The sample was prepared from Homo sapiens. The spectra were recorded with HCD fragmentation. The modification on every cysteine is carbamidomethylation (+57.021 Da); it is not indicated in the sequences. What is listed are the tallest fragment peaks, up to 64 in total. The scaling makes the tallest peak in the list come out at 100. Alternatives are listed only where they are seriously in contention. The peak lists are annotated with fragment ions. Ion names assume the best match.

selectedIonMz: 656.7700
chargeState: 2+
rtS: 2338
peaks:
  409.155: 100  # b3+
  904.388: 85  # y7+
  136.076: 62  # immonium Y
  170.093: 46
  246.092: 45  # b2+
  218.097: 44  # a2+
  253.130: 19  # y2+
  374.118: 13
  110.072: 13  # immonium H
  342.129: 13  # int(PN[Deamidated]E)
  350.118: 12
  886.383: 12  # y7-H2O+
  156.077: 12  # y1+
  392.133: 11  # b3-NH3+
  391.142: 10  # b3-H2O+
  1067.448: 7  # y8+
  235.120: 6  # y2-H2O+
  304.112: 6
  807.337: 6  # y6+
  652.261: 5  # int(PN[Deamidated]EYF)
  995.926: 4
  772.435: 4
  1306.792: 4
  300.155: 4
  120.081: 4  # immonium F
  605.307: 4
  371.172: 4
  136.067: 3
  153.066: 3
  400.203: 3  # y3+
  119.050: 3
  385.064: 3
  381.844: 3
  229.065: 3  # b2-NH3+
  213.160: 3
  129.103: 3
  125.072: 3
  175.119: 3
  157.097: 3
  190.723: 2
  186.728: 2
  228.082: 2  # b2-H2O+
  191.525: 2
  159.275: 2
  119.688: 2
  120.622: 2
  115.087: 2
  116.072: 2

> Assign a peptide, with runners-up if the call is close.
NMYPN[Deamidated]EYFPH
Chance of being right: 0.99
Other candidates: none found

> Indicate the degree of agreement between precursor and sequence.
The m/z should be 656.7688 in theory, so the error is +1.8 ppm.

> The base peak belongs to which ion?
The annotation at m/z 409.155 is b3+, which stands for the first 3 residues (NMY), charge 1+.

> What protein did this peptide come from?
Carboxypeptidase D (CPD, O75976), residues 722 to 731.

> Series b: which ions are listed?
b2 and b3.